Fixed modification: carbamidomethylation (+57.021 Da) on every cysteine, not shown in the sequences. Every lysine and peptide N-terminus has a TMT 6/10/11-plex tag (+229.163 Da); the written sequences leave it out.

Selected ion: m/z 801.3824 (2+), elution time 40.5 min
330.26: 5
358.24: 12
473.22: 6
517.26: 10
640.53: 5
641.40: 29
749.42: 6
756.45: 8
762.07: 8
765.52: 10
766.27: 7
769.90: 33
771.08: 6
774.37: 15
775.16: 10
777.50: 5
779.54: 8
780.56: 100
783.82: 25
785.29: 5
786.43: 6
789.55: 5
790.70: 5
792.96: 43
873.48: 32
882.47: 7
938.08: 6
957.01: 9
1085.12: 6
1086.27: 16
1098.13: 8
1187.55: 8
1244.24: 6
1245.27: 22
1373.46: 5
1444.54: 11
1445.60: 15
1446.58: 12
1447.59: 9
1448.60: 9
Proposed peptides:
1) QFCYQETSGPR, 90%
Formula: C66[13C]4H105N18[15N]O22S
Explained intensity: 9%
Backbone bonds with an ion: 3 of 10
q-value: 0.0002
From protein: Zinc finger and SCAN domain-containing protein 12 (ZSCAN12, O43309)
Protein's organism: Homo sapiens
Measured neutral mass: 1600.750 Da
Order taken from the database: F2-Y4, Q5-E6, T7-R11
Peaks accounted for: 774.37 = y7, 358.24 = b1, 517.26 = y5, 756.45 = y7-H2O, 330.26 = a1

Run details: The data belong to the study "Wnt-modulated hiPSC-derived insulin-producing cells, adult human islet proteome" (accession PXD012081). The origin of the sample is Homo sapiens. The sample: run type: fraction series; material: hiPSC-derived pancreatic endocrine cells and adult pancreatic islets (mixed in TMT pool); extract: basic pH reversed-phase peptide fraction. The sample was digested using trypsin. The spectra come from Orbitrap Fusion, and fragmentation was by CID. Fragment tolerance: 0.5 m/z.